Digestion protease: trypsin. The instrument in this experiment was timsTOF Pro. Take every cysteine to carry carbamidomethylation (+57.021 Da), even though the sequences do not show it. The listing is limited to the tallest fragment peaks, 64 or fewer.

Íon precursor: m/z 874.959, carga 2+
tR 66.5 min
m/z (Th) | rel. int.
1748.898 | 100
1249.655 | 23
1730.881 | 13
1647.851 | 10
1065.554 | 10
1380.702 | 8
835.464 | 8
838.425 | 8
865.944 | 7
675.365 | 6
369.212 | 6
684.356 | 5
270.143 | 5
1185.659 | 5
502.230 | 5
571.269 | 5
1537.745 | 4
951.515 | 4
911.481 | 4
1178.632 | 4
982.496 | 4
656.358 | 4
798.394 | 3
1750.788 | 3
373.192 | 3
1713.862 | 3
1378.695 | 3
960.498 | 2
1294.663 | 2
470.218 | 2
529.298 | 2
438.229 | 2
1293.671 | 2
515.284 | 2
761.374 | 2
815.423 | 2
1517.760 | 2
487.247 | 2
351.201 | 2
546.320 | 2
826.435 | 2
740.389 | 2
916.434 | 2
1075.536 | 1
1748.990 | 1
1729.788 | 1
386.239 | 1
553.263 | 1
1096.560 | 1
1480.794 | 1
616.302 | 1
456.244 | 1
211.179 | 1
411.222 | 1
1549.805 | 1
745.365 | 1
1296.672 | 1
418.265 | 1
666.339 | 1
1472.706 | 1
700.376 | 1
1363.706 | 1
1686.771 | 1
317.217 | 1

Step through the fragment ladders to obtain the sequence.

The precursor's neutral mass is 1747.903 Da, given m/z 874.959 and charge 2+.

y series, C-terminal residue first, counted from water plus a proton (19.018):
y? 317.217: +298.199 = residues not identified by this step
y? 418.265: +101.048 = T
y? 546.320: +128.055 = Q
y? 675.365: +129.045 = E
y? 838.425: +163.060 = Y
y? 951.515: +113.090 = L/I
y? 1065.554: +114.039 = N
y? 1178.632: +113.078 = L/I
y? 1293.671: +115.039 = D
y? 1380.702: +87.031 = S
y? 1647.851: +267.149 = residues not identified by this step
The gap from the last y ion to the whole peptide (MH+) is 101.06, which corresponds to T

b ladder, starting at 1.007 for a proton, read from the N-terminus:
b? 270.143: +269.136 = residues not identified by this step
b? 369.212: +99.069 = V
b? 456.244: +87.032 = S
b? 571.269: +115.025 = D
b? 684.356: +113.087 = L/I
b? 798.394: +114.038 = N
b? 911.481: +113.087 = L/I

b 270.143 plus y 1647.851 differs from the neutral mass plus two protons by 168.08 = maybe A + P; order not shown

Result: T<168.08>VSDLNLYEQT<298.199>, incomplete where a mass is shown. Any L could be I.

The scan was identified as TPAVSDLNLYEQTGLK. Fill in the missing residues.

Gap 168.08 -> PA (168.090)
Gap 298.199 -> GLK (298.200)
The peptide's calculated mass is 1747.899 Da.

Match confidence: 0.99
Labelled peaks: 270.14 is b3 | 317.22 is y3 | 351.20 is b4-H2O | 369.21 is b4 | 418.27 is y4 | 438.23 is b5-H2O | 456.24 is b5 | 529.30 is y5-NH3 | 546.32 is y5 | 553.26 is b6-H2O | 571.27 is b6 | 656.36 is a7 | 666.34 is b7-H2O | 675.37 is y6 | 684.36 is b7 | 740.39 is y13++ | 798.39 is b8 | 815.42 is y15-H2O++ | 838.43 is y7 | 865.94 is precursor-H2O++ | 911.48 is b9 | 951.52 is y8 | 1065.55 is y9 | 1178.63 is y10 | 1293.67 is y11 | 1294.66 is y11 13C | 1380.70 is y12 | 1472.71 is b14-NH3 | 1647.85 is y15 | 1748.90 is precursor